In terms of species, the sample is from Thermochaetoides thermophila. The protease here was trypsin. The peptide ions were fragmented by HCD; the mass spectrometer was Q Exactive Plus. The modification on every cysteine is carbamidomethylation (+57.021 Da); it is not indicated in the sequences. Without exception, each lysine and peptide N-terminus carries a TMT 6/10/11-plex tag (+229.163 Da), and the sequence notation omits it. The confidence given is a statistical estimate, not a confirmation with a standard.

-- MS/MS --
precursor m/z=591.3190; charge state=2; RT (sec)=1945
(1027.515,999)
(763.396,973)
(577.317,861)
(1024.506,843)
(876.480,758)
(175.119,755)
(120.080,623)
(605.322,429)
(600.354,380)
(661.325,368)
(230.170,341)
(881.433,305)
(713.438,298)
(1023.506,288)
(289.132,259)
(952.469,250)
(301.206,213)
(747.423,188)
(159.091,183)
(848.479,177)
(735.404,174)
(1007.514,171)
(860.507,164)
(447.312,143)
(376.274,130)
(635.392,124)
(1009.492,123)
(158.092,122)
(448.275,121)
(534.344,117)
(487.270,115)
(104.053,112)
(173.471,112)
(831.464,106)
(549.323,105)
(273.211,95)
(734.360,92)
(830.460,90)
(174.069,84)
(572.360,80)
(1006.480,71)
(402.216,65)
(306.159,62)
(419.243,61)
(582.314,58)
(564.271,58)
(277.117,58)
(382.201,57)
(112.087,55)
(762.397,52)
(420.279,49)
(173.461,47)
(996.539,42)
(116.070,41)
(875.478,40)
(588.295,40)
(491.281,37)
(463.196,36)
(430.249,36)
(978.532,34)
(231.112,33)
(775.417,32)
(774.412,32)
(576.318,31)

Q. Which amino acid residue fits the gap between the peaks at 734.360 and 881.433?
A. The two peaks differ by 147.073; this matches phenylalanine (F), residue mass 147.068.

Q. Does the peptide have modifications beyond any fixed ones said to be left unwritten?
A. No reportable modification.

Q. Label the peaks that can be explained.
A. 763.396 is b4 | 577.317 is b3 | 876.480 is b5 | 175.119 is y1 | 120.080 is immonium F | 605.322 is y4 | 230.170 is tag ion | 881.433 is y6 | 289.132 is y2-NH3 | 301.206 is b1 | 159.091 is immonium W | 848.479 is a5 | 735.404 is a4 | 1007.514 is b6 | 158.092 is y1-NH3 | 448.275 is b2 | 104.053 is immonium M | 549.323 is a3 | 273.211 is a1 | 734.360 is y5 | 402.216 is y3-NH3 | 306.159 is y2 | 419.243 is y3 | 582.314 is p-H2O++ | 277.117 is FE internal | 112.087 is immonium R-NH3 | 420.279 is a2 | 588.295 is y4-NH3 | 463.196 is FEW internal

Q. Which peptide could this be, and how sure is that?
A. AFEWLMR (0.99)
Likely co-fragmented peptide: EAGLLFFETSAK/3 at m/z 591.01, with 376.274 is y1 | 430.249 is b2 | 447.312 is y2 | 487.270 is b3 | 534.344 is y3 | 600.354 is b4 | 635.392 is y4 | 713.438 is b5 | 860.507 is b6